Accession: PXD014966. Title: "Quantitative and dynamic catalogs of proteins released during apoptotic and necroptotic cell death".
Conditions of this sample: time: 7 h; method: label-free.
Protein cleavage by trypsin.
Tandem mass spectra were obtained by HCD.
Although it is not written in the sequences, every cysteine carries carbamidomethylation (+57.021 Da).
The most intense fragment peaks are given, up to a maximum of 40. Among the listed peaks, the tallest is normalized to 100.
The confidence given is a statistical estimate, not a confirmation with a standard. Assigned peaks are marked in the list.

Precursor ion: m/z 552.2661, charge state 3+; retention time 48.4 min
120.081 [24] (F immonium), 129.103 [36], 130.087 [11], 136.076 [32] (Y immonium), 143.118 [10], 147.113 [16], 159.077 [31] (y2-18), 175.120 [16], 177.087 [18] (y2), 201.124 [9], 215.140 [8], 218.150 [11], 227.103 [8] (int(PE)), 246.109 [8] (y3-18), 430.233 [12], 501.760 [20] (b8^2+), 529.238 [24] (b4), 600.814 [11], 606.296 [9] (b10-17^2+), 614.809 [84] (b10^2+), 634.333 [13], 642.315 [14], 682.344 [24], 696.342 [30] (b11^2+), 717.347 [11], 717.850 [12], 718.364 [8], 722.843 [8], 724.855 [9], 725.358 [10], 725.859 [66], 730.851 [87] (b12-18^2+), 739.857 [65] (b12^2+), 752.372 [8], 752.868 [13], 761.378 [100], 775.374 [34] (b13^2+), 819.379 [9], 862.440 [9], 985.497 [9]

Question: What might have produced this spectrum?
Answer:
* NREELGFRPEYSAS (0.99)

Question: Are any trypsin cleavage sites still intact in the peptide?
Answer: 1 altogether: after R2.

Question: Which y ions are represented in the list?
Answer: y2.

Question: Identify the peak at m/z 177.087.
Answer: The identity of the m/z 177.087 peak is y2: the last 2 residues (AS), charge 1+.